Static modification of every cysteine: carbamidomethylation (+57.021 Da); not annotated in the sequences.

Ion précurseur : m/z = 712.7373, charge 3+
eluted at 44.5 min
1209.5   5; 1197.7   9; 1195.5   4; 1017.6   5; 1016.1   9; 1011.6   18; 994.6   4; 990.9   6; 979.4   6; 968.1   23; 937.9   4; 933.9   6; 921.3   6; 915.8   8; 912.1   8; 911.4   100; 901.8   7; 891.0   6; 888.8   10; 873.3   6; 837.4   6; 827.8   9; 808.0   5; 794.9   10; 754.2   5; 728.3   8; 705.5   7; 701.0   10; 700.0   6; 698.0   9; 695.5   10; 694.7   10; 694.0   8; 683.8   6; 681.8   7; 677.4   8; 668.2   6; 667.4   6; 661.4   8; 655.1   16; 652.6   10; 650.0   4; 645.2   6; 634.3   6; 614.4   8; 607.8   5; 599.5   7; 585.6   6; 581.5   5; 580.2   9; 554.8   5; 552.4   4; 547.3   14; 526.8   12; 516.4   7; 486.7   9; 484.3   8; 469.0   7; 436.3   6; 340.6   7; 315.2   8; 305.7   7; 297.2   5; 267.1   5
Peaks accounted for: {"y10 2+": 554.8, "y17 2+": 911.4, "y18 2+": 968.1, "y19 2+": 1011.6, "b3": 315.2, "b6": 614.4, "b3-H2O": 297.2}
Putative peptide: NSIPTTSILTITSNVVYGKK [90%]
Modifications: none
Chemical formula: C95H162N24O31
Calculated monoisotopic mass: 2135.1838 Da
Intensity explained: 29%
Source protein: Formate acetyltransferase (C8U37_10827, A0A2T5IKY9)
Position in protein: 584-603
Taxon: Trichococcus patagoniensis
Neutral mass: 2135.190 Da

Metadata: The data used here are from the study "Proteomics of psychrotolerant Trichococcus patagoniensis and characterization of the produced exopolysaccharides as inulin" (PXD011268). Organism(s): Trichococcus patagoniensis. Experimental condition: strain: DSM 18806T; material: cells; treatment: growth at 30 °C; extract: French press lysate, in-gel tryptic digest; fraction: gel slice a. Digestion enzyme: trypsin. Run on LTQ Orbitrap, fragmented with CID. MS2 resolution: low (0.5 m/z tolerance).